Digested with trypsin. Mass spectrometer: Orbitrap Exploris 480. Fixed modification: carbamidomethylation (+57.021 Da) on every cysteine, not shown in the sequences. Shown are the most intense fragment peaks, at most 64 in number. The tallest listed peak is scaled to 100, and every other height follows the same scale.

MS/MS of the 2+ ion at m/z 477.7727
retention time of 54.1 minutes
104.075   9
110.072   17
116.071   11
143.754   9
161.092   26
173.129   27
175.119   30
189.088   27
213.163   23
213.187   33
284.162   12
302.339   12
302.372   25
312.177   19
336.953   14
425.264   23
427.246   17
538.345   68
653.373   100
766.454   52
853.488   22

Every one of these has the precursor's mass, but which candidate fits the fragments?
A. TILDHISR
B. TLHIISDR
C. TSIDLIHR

C = TSIDLIHR.

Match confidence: near certain
Peak labels: 175.119 is y1+, 312.177 is y2+, 425.264 is y3+, 538.345 is y4+, 653.373 is y5+, 766.454 is y6+, 853.488 is y7+, 427.246 is y7++, 189.088 is b2+, 284.162 is b3-H2O+, 161.092 is a2+, 110.072 is imm H